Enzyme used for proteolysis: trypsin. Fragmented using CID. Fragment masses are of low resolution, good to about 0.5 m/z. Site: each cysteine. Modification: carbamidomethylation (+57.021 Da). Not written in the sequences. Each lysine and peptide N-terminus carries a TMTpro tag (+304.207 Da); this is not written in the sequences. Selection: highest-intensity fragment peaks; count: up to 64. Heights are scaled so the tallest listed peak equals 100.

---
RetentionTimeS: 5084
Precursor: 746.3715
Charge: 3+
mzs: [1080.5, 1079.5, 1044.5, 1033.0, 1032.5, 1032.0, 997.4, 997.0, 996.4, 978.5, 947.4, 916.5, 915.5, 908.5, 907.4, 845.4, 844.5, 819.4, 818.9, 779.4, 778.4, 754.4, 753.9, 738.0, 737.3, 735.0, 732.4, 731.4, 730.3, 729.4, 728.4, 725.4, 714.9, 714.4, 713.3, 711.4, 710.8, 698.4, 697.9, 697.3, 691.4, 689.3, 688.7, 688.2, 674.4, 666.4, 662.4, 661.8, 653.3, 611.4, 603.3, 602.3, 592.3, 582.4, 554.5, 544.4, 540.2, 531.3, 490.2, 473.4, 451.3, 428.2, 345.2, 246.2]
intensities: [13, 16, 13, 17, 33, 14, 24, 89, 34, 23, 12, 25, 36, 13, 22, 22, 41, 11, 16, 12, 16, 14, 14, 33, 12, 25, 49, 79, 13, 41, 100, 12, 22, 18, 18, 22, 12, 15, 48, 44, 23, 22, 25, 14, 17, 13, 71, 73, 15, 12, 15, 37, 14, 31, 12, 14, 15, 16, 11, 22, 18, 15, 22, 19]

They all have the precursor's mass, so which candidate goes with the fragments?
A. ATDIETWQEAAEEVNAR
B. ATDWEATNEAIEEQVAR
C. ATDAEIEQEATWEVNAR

B, sequence ATDWEATNEAIEEQVAR.

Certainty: 99%
Fragment assignments: y2 = 246.2 | y3 = 345.2 | y4 = 473.4 | b3 = 592.3 | y5 = 602.3 | y5 13C = 603.3 | b9^2 = 661.8 | b10^2 = 697.3 | y6-H2O = 713.3 | y6-NH3 = 714.4 | y6 = 731.4 | b11^2 = 753.9 | b4 = 778.4 | y7 = 844.5 | y7 13C = 845.4 | b5 = 907.4 | b5 13C = 908.5 | y8 = 915.5 | y8 13C = 916.5 | b14^2 = 947.4 | b6 = 978.5 | b15^2 = 997.0 | b16^2 = 1032.0 | y9 = 1044.5 | b7 = 1079.5 | b7 13C = 1080.5